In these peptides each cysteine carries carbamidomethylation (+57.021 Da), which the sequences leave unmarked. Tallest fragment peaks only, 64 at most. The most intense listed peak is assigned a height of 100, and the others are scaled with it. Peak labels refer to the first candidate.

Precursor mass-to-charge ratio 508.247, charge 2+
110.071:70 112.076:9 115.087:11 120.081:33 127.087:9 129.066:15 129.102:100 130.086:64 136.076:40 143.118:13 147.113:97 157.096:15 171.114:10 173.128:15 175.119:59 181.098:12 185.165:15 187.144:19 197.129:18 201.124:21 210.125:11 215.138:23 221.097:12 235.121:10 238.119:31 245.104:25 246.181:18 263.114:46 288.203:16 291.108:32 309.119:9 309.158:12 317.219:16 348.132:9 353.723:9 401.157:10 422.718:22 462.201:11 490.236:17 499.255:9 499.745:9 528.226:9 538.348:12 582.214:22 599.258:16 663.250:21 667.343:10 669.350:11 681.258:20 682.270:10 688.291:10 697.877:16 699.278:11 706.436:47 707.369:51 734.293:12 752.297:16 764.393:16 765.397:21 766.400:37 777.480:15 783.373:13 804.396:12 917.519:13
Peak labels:
imm(H)	110.071
imm(F)	120.081
y1-H2O	129.102
y1-NH3	130.086
y1	147.113
y2	246.181
b2-H2O	291.108
b2	309.119
y3	317.219
b3-H2O	348.132
y8^2	422.718
b6-H2O	681.258
b6	699.278
y7	707.369
b7-H2O	752.297
Best hit: [+42.0106]-EHGAFDAVK, probability 0.75 or none of these, probability 0.25
Neutral mass: 1014.479 Da

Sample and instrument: Organism: Homo sapiens. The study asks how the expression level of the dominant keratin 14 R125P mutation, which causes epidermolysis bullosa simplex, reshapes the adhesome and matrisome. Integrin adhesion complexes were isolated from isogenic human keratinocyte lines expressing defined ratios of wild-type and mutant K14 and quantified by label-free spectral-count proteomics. Experimental condition: material: integrin adhesion complexes from keratinocytes; time: 72 h culture; extract: DTBP-crosslinked integrin adhesion complex isolation, in-gel trypsin digestion. The proteins were cleaved with trypsin. The experiment used Q Exactive HF as its mass spectrometer.